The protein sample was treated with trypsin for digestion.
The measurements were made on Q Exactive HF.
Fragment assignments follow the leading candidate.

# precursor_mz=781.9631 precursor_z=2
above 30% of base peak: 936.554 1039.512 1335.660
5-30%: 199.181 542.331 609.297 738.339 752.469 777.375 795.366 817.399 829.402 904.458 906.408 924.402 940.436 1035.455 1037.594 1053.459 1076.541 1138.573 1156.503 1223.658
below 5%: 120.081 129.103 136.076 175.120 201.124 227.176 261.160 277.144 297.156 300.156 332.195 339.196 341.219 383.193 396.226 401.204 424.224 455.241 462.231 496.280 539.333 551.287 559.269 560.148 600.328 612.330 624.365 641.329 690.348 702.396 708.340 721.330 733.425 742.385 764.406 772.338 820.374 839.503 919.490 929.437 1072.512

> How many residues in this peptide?
It contains 15 residues.

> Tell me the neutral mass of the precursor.
Computed: 1561.912 Da. Method: (m/z − 1.00728) × 2.

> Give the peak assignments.
y1-H2O = 129.10, a2 = 199.18, b2 = 227.18, internal-LDA = 300.16, y3 = 332.20, internal-TPSP = 383.19, internal-PLQG = 396.23, internal-LDAT = 401.20, y5 = 542.33, y12²⁺ = 612.33, y7 = 752.47, y8 = 839.50, y9 = 936.55, y10 = 1037.59, y12 = 1223.66

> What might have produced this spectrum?
LLLDATPSPLPLQGK (99%)
Apparently also in the isolation window: AFVHWYVGEGM[Oxidation]EEGEFSEAR (3+), giving y1 = 175.12, b4 = 455.24, y4 = 462.23, y5 = 609.30, y6 = 738.34, y7 = 795.37, y8 = 924.40